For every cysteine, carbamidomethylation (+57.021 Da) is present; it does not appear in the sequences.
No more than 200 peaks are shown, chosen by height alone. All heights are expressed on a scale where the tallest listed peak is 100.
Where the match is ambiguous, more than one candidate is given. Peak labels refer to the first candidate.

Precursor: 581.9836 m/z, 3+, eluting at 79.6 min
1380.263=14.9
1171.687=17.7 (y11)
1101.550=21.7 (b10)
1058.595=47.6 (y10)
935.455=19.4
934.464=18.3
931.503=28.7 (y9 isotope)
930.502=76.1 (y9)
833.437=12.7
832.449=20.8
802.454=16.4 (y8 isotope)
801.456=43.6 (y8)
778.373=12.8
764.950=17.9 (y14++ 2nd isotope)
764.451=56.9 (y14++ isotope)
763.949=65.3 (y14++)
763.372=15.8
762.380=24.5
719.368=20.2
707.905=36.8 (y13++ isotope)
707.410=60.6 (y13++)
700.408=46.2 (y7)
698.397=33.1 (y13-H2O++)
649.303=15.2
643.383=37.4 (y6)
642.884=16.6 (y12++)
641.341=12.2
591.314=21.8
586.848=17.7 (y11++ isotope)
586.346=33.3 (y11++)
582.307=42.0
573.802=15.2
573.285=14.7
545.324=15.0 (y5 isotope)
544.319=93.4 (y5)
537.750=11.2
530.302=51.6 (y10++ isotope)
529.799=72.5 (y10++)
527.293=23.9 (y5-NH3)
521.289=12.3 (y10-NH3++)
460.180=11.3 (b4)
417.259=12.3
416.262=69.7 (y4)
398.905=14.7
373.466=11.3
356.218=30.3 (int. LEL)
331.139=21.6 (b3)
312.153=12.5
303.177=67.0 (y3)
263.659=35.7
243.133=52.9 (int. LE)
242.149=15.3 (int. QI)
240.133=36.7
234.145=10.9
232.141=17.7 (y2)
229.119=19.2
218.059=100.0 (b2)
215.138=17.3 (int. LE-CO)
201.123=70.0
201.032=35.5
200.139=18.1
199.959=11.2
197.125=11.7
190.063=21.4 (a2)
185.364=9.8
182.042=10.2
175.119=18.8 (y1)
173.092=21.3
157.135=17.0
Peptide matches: {"GCLELIKETGVQIAGR": "near certain"}
PTMs: only the fixed ones; Molecular formula: C74H130N22O24S; Calculated mass: 1742.9349 Da; Precursor error: -3.4 ppm; Share of listed intensity explained: 68%; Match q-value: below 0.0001; Measured neutral mass: 1742.929 Da

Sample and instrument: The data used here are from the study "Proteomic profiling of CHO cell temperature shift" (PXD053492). Taxonomy: Cricetulus griseus. Enzyme used for proteolysis: trypsin. Which instrument and fragmentation? Orbitrap Eclipse and HCD.